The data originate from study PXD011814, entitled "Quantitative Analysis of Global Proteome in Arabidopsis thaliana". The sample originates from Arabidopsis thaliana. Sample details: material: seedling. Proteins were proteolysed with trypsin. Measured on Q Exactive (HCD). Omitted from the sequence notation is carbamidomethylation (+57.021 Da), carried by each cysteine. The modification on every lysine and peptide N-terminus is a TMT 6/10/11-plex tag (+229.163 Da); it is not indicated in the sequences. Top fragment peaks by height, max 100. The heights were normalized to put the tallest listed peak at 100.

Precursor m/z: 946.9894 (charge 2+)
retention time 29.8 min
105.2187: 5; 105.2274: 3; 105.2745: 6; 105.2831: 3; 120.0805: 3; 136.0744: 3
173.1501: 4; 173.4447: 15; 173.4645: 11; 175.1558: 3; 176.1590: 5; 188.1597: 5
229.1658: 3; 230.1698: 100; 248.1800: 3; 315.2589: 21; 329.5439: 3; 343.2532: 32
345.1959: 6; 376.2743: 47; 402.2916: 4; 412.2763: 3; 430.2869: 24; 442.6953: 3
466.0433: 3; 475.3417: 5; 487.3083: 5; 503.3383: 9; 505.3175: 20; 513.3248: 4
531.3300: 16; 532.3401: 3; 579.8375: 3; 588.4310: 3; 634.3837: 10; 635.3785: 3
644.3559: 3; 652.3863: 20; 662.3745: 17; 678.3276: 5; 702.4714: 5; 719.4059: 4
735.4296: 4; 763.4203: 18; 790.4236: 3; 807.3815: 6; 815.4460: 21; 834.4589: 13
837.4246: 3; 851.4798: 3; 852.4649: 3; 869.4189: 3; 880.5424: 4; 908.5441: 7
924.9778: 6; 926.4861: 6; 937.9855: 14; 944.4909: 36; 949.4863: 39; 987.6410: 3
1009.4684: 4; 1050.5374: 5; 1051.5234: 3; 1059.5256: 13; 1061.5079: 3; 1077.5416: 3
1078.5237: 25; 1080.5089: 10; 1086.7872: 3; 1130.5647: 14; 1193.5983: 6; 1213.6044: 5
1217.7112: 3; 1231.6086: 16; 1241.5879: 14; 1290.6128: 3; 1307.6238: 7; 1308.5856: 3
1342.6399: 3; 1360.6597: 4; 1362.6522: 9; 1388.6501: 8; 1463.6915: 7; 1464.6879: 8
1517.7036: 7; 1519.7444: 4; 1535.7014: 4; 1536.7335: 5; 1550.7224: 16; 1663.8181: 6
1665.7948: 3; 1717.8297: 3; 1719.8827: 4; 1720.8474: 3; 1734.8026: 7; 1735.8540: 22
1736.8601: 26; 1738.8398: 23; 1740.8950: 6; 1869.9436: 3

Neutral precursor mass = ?
Take the m/z, subtract 1.00728, multiply what remains by 2, and you get 1891.964 Da.

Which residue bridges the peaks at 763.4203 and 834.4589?
The separation is 71.0386, consistent with alanine (A) at residue mass 71.0371.

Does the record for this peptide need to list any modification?
None to report.

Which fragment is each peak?
376.2743: y1 +K
505.3175: y2 +E
652.3863: y3 +F
815.4460: y4 +Y
944.4909: y5 +E
1059.5256: y6 +D
1130.5647: y7 +A
1231.6086: y8 +T
1362.6522: y9 +M
1463.6915: y10 +T
1550.7224: y11 +S
343.2532: b1 +L
430.2869: b2 +S
531.3300: b3 +T
662.3745: b4 +M
763.4203: b5 +T
834.4589: b6 +A
949.4863: b7 +D
1078.5237: b8 +E
1241.5879: b9 +Y
1388.6501: b10 +F
1517.7036: b11 +E
487.3083: y2-H2O
634.3837: y3-H2O
926.4861: y5-H2O
1213.6044: y8-H2O
412.2763: b2-H2O
513.3248: b3-H2O
644.3559: b4-H2O
315.2589: a1
402.2916: a2
503.3383: a3
735.4296: a5
1050.5374: a8
1360.6597: a10
937.9855: precursor-H2O++
120.0805: imm(F)
136.0744: imm(Y)
230.1698: cleaved tag
1464.6879: y10 13C

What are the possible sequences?
LSTMTADEYFEK
Probability: 0.99

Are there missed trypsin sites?
Zero.

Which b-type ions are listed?
b1, b2, b3, b4, b5, b6, b7, b8, b9, b10 and b11.

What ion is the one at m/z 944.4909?
It is y5 at m/z 944.4909: the last 5 residues (EYFEK), charge 1+.

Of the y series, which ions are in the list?
y1, y2, y3, y4, y5, y6, y7, y8, y9, y10 and y11.